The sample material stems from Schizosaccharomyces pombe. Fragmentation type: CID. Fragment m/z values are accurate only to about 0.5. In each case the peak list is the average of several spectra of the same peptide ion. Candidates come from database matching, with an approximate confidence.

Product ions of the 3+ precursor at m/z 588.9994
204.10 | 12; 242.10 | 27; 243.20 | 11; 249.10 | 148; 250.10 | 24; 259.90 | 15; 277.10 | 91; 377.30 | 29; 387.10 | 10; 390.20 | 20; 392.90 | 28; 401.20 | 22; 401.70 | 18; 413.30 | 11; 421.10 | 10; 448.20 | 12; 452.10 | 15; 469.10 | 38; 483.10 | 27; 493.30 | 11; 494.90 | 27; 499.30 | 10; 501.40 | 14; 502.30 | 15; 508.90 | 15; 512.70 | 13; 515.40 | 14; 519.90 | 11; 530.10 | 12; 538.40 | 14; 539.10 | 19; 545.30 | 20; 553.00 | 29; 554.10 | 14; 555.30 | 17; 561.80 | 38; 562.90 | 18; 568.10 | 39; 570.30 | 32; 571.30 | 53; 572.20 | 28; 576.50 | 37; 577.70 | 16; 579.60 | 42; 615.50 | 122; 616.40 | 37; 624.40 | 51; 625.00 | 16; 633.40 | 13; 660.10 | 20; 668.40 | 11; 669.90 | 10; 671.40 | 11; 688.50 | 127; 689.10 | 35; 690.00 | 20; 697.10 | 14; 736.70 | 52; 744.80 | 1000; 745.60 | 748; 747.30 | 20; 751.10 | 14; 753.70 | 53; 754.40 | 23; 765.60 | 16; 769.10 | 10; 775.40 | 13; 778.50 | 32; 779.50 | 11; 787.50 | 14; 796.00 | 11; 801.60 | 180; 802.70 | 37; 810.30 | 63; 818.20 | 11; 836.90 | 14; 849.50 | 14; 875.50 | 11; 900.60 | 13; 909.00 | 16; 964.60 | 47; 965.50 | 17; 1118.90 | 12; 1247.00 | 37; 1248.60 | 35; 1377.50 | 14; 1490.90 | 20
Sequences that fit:
1. YILKPYWWNQLLK	0.99
Modified residues: none
Chemical formula: C90H129N19O18
Monoisotopic mass: 1763.9763 Da
Share of listed intensity explained: 47%
Assigned peaks:
401.20  y6++
688.50  y10++
277.10  b2 +YI
778.50  b6
964.60  b7 +W
483.10  b7++
753.70  b11++
810.30  b12++ +L
249.10  a2
615.50  y5 or b5
744.80  y11++ or b11-H2O++
801.60  y6 or y12++
779.50  b6 iso1
965.50  b7 iso1